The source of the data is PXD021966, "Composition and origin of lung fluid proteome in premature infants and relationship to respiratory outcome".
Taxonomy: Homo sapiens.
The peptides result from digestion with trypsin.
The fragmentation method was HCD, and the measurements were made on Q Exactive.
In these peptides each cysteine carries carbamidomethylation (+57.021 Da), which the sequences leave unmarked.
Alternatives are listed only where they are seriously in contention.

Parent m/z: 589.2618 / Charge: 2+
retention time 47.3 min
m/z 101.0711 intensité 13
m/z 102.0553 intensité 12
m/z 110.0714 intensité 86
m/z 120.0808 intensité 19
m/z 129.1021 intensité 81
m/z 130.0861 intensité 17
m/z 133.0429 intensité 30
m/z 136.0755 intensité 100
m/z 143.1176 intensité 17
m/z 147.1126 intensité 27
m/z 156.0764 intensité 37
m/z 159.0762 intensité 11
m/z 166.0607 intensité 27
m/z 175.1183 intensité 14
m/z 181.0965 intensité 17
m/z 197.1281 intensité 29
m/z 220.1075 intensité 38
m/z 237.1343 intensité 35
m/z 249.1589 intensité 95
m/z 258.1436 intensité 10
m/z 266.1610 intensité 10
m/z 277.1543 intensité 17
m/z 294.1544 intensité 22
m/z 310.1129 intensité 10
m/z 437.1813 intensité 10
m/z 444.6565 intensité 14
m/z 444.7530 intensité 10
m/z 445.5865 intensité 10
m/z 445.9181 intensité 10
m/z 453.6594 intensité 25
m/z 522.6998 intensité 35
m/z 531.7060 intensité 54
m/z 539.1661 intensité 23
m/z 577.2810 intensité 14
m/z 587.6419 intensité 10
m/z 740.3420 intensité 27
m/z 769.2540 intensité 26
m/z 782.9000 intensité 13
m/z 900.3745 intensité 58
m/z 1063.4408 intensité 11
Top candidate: TGESVEFVCK, carrying a sodium ion in place of a proton (+21.982 Da) at an undetermined site - 0.35
Neutral mass: 1176.509 Da
What each peak is:
  102.0553 E immonium
  120.0808 F immonium
  129.1021 y1-H2O
  130.0861 y1-NH3
  133.0429 C(cam) immonium
  147.1126 y1
  159.0762 b2